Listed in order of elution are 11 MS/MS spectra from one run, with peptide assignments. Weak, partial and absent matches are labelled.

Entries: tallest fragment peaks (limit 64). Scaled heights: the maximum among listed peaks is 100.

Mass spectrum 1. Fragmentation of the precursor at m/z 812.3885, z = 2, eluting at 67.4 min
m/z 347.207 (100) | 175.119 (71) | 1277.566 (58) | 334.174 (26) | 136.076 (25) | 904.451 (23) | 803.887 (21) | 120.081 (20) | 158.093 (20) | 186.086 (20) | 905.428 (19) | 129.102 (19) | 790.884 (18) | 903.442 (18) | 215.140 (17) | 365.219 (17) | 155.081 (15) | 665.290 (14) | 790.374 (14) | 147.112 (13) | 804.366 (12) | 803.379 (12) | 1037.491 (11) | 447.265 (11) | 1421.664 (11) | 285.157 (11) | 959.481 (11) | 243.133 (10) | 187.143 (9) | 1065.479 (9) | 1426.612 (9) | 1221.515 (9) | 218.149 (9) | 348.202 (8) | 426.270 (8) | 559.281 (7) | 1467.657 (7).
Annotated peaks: -
Ranked matches: not identified

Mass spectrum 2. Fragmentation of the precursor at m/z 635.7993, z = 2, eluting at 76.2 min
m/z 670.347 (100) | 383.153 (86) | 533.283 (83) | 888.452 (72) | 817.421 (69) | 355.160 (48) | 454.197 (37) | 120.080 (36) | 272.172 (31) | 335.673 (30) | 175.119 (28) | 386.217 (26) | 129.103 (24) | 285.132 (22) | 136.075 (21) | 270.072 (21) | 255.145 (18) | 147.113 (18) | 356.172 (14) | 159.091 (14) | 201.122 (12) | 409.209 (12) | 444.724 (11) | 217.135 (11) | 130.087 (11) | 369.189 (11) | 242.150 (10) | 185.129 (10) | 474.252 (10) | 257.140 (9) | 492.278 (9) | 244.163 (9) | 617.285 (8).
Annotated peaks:
120.080,immonium F
175.119,y1
185.129,IA internal
255.145,y2-NH3
257.140,FH-CO internal
270.072,b3
272.172,y2
285.132,FH internal
335.673,y5++
355.160,a4
356.172,AFH internal
369.189,y3-NH3
383.153,b4
386.217,y3
409.209,y6++
444.724,y7++
454.197,b5
533.283,y4
670.347,y5
817.421,y6
888.452,y7
Ranked matches: {"GN(-17.03)DIAFHFNPR": "70%"}

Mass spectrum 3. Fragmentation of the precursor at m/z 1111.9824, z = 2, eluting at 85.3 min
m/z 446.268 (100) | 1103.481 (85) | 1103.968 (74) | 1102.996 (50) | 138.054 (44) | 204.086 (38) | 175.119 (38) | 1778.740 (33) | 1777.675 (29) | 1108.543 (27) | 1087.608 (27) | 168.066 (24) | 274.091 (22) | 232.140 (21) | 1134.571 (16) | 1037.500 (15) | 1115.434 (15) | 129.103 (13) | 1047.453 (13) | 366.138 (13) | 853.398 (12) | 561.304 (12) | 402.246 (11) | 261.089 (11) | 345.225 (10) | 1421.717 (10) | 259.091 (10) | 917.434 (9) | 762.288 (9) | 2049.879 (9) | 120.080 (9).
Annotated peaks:
120.080,immonium F
175.119,y1
232.140,y2
261.089,b2
345.225,y3
446.268,y4
561.304,y5
1037.500,y9
1047.453,y18++
1102.996,precursor-H2O++
1103.481,precursor-NH3++
1108.543,y10
1115.434,b9
1421.717,y13
1777.675,b15
Ranked matches: {"EMEENFALEAANYQDTIGR with a sodium ion in place of a proton (+21.982 Da) (unlocalised)": "90%"}
Protein match: Vimentin (Vim, P31000) | Residues: 346-364

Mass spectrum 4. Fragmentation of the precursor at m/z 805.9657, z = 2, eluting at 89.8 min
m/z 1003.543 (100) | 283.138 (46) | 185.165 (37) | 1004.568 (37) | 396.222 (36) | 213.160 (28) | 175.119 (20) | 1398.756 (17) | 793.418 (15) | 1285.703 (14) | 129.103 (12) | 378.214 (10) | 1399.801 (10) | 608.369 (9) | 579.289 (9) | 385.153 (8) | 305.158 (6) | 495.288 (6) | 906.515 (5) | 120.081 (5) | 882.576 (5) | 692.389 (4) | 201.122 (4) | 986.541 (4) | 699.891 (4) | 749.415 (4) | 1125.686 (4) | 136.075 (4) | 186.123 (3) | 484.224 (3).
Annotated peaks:
120.081,immonium F
175.119,y1
185.165,a2
186.123,GK internal
213.160,b2
283.138,N(-17.03)GK internal
396.222,IN(-17.03)GK internal
579.289,y4
608.369,b6
699.891,y12++
749.415,y13++
793.418,y6
906.515,y7
986.541,y8-NH3
1003.543,y8
1285.703,y11
1398.756,y12
Ranked matches: {"LVIN(-17.03)GKPITIFQER": "70%"}

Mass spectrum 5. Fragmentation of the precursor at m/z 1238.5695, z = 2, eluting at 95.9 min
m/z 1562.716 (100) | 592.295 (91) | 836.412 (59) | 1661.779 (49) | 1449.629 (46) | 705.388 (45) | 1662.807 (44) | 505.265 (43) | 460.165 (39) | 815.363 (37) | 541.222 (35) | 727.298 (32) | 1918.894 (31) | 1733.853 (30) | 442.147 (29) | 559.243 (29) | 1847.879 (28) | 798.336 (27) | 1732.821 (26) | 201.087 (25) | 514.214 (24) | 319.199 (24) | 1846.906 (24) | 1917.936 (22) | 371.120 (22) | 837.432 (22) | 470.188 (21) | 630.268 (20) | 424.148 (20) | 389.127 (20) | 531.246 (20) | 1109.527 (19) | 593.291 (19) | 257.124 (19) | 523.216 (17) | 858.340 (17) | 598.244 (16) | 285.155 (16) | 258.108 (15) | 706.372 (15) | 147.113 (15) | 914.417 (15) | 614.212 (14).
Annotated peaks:
147.113,y1
201.087,b2
257.124,ANA internal
258.108,b3
285.155,VAN internal
319.199,y3
389.127,EGSD internal
460.165,b5
505.265,y5
541.222,b6-H2O
559.243,b6
592.295,y6
630.268,b7
705.388,y7
727.298,b8-NH3
798.336,b9-NH3
815.363,b9
836.412,y8
914.417,b10
1109.527,y10
1449.629,y14
1562.716,y15
1661.779,y16
1732.821,y17
1917.936,y19
Ranked matches: {"AEGSDVANAVLD(-18.01)GADC(+57.02)IMLSGETAK": "45%", "AEGSDVANAVLDGAD(-18.01)C(+57.02)IMLSGETAK": "40%"}

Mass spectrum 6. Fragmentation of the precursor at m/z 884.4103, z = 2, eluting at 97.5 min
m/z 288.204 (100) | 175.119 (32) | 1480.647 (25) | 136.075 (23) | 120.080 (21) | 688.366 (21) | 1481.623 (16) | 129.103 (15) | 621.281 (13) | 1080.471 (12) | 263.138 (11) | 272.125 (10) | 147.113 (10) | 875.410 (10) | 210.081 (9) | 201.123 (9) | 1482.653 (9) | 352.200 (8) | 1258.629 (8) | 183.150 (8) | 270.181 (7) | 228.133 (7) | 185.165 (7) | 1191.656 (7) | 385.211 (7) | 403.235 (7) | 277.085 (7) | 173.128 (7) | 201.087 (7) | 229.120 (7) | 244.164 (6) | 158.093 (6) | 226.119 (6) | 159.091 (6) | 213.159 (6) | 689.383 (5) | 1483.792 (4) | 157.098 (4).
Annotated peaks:
129.103,GV-CO internal
157.098,GV internal
158.093,y1-NH3
175.119,y1
185.165,LV-CO internal
201.087,b2
201.123,VE-CO internal
213.159,LV internal
229.120,VE internal
272.125,b3
288.204,y2
385.211,b4
403.235,y3
621.281,b6
688.366,y6
875.410,precursor-H2O++
1080.471,b10
1480.647,b14
Ranked matches: {"EAALVDMVNDGVEDLR and a sodium ion in place of a proton (+21.982 Da), position not fixed by the fragments": "90%"}

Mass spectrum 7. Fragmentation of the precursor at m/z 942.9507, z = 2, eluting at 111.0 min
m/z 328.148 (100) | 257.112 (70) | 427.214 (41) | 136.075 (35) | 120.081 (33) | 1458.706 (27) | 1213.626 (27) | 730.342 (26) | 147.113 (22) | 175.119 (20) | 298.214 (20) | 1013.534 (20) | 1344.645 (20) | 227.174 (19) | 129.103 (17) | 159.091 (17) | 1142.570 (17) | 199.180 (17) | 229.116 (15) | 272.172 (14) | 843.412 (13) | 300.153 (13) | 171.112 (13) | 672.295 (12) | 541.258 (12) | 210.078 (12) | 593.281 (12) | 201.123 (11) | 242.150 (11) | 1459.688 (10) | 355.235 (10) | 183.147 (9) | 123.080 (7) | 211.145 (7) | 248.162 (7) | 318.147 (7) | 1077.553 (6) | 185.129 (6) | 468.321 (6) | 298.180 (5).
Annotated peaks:
129.103,y1-H2O
147.113,y1
171.112,AV internal
199.180,II-CO internal
227.174,II internal
229.116,a2
248.162,y2
257.112,b2
300.153,a3
328.148,b3
427.214,b4
541.258,b5
593.281,y5
672.295,b6
730.342,y6
843.412,y7
1013.534,y9
1142.570,y10
1213.626,y11
1344.645,y12
1458.706,y13
Ranked matches: {"(+27.99)-VEAVNMAEGIIHDTETK": "90%"}
Mass error: -3.5 ppm | Protein match: Stress-70 protein, mitochondrial (Hspa9, P48721) | Residues: 579-595

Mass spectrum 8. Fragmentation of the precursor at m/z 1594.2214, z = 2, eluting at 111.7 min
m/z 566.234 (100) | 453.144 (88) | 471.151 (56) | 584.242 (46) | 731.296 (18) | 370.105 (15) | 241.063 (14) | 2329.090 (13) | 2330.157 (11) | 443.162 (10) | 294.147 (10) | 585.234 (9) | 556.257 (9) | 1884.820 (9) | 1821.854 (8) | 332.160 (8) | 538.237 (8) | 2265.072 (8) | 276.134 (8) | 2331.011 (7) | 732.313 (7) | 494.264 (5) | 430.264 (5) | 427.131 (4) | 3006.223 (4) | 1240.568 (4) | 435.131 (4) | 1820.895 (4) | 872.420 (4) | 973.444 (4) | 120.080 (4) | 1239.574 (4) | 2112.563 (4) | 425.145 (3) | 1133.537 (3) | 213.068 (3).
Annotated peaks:
120.080,immonium F
213.068,a2
241.063,b2
276.134,FQ internal
294.147,y2
332.160,PSF internal
370.105,b3
430.264,y4-CH4SO
453.144,b4-H2O
471.151,b4
494.264,y4
566.234,b5-H2O
584.242,b5
731.296,b6
872.420,y7
1239.574,y10
1240.568,y10 M+1
1884.820,y17
2265.072,y21-CH4SO
2329.090,y21
Ranked matches: {"C(+39.99)PETLFQPSFIGMESAGIHETTYNSIM(+15.99)K": "40%"}

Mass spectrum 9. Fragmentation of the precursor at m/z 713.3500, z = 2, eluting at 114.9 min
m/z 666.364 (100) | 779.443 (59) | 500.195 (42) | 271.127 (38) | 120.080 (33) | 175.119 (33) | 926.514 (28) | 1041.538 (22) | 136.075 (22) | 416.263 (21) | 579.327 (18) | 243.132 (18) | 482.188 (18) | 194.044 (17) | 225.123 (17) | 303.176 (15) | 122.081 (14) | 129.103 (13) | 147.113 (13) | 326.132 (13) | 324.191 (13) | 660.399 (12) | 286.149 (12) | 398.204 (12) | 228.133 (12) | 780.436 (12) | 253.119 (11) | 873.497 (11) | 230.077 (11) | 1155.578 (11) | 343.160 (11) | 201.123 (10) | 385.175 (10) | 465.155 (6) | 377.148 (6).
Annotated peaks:
120.080,immonium F
136.075,immonium Y
175.119,y1
201.123,IS internal
228.133,LN internal
230.077,ND internal
243.132,a2
253.119,b2-H2O
271.127,b2
286.149,y2-NH3
303.176,y2
343.160,LND internal
377.148,NDF internal
385.175,b3
416.263,y3
482.188,b4-H2O
500.195,b4
579.327,y4
666.364,y5
779.443,y6
926.514,y7
1041.538,y8
1155.578,y9
Ranked matches: {"(+27.99)-ELNDFISYLQR": "85%"}
Mass error: -5.7 ppm | Protein match: Protein disulfide-isomerase A3 (Pdia3, P11598) | Residues: 472-482

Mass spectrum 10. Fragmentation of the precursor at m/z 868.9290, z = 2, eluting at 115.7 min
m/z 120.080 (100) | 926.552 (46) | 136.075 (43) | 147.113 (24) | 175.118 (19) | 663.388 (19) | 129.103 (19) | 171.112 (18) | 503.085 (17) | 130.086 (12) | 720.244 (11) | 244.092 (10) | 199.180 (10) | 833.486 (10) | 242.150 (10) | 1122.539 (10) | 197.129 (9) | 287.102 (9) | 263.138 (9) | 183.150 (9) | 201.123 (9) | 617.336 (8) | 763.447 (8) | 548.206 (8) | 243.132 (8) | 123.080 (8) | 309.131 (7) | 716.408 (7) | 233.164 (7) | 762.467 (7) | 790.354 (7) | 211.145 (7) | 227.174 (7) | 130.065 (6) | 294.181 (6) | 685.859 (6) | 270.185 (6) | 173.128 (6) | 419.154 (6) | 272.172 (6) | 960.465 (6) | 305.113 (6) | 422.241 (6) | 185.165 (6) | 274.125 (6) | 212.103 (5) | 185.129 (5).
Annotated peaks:
120.080,immonium F
129.103,y1-H2O
130.086,y1-NH3
147.113,y1
242.150,GAL internal
244.092,DGA internal
287.102,b2-H2O
294.181,y2
305.113,b2
419.154,b3
422.241,y3
548.206,b4
663.388,y5
720.244,b6
833.486,y7
Ranked matches: {"(+27.99)-EFNEDGALAVLQQFK": "90%"}
Mass error: +1.0 ppm | Protein match: Heterogeneous nuclear ribonucleoprotein Q (Syncrip, M0R735) | Residues: 67-81

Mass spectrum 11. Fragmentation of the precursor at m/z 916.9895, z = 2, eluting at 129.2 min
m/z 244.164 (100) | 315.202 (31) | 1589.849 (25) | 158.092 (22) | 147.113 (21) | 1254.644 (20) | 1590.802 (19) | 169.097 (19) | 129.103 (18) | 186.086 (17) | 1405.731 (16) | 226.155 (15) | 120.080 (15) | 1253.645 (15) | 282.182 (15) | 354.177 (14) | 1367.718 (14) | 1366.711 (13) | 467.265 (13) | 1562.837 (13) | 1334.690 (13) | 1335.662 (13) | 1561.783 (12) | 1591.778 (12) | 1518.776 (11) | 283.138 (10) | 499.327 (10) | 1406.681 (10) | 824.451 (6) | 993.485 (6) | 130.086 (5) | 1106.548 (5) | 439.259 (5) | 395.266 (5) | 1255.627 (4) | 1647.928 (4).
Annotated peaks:
120.080,immonium F
129.103,y1-H2O
130.086,y1-NH3
147.113,y1
158.092,a2
169.097,AP internal
186.086,b2
226.155,y2-H2O
244.164,y2
282.182,PAI internal
283.138,b3
315.202,y3
354.177,b4
395.266,PAII internal
467.265,b5
499.327,y5
824.451,y15++
993.485,y9
1106.548,b10
1253.645,y11
1254.644,y11 M+1
1366.711,y12
1367.718,y12 M+1
1518.776,b14
1589.849,b15
1647.928,y15
Ranked matches: {"NAPAIIFIDELDAIAPK + a sodium ion in place of a proton (+21.982 Da) (site open)": "90%"}
Protein match: Transitional endoplasmic reticulum ATPase (Vcp, P46462) | Residues: 296-312

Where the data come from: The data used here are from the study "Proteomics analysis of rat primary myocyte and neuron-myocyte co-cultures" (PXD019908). Sample species: Rattus norvegicus. Conditions of this sample: material: neonatal cardiomyocyte and sympathetic neuron co-culture cells; treatment: co-culture with sympathetic stellate neurons. Peptides were produced with trypsin as the protease. Instrument for these spectra: Q Exactive.